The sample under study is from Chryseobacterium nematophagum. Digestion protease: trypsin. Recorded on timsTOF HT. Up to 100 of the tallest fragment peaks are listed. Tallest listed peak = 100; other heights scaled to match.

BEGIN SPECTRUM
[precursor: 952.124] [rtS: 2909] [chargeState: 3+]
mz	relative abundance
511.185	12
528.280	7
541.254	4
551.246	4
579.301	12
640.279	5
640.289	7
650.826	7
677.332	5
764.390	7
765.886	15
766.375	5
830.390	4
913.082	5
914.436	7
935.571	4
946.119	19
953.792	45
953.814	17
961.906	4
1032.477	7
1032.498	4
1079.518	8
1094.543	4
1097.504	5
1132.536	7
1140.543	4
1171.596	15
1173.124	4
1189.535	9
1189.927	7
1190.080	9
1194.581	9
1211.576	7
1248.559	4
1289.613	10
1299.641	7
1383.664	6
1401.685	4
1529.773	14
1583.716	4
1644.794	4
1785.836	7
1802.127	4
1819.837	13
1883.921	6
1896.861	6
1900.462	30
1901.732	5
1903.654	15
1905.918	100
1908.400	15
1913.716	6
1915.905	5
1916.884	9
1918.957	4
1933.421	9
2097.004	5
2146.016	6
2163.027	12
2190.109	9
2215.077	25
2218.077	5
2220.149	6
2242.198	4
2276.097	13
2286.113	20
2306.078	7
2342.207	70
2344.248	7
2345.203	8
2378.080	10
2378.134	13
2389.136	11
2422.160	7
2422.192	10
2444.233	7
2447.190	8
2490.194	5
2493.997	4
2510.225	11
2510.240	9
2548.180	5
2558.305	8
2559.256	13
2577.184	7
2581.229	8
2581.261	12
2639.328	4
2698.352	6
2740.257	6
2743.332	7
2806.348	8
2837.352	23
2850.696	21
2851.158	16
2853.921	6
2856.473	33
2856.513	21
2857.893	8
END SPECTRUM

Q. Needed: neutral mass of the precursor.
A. It comes to 2853.350 Da, via (m/z − 1.00728) × 3.

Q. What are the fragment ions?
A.
579.301	y5
650.826	y11++
1401.685	y12 +T
1529.773	y14 +GA
1644.794	y15 +D
1079.518	y20++
2215.077	y21 +G
2286.113	y22 +A
2510.225	y24 +SH
2581.229	y25 +A
640.289	b6
1819.837	b18
2276.097	b22
2389.136	b23 +I
2577.184	b25 +GM
1383.664	y12-H2O
551.246	b5-H2O
946.119	precursor-H2O+++

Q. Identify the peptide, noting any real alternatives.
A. IC[Carbamidomethyl]ASHAGLTLGEDGATHQVLEDIGMMK (firm, 99%)

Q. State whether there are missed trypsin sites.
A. No missed sites.